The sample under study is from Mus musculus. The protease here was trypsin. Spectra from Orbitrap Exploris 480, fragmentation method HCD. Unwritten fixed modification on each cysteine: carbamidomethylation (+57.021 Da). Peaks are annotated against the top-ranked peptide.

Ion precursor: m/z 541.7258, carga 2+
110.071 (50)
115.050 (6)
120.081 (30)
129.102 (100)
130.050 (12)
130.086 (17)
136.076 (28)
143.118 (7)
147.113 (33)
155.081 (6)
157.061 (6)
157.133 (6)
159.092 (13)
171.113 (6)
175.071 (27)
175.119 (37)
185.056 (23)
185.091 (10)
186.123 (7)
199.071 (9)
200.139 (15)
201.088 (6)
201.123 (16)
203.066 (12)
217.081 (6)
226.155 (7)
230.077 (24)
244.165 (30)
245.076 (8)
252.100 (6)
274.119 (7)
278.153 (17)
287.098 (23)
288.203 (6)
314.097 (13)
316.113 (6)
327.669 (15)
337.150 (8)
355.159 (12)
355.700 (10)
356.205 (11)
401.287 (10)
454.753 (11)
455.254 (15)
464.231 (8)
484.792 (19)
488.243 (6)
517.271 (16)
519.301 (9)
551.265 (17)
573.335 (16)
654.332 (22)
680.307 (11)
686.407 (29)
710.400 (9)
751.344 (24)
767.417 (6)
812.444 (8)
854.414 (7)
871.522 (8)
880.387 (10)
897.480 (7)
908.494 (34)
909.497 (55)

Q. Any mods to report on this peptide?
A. The answer is no.

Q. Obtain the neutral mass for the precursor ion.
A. The value is 1081.437 Da, the product of (m/z − 1.00728) and 2.

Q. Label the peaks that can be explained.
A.
- 147.113: y1
- 278.153: y2
- 464.231: y3
- 551.265: y4
- 680.307: y5
- 751.344: y6
- 880.387: y7
- 203.066: b2
- 129.102: y1-H2O
- 130.086: y1-NH3
- 185.056: b2-H2O
- 314.097: b3-H2O
- 175.071: a2
- 159.092: W immonium

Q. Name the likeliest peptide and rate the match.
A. DSEAESWMK [very high, 99%]
Probably co-isolated: DNGLLAKPTHGDIIR (3+, m/z 540.63): y1 175.119, b2 230.077, b3 287.098, y2 288.203, y3 401.287, y5 573.335, y8 908.494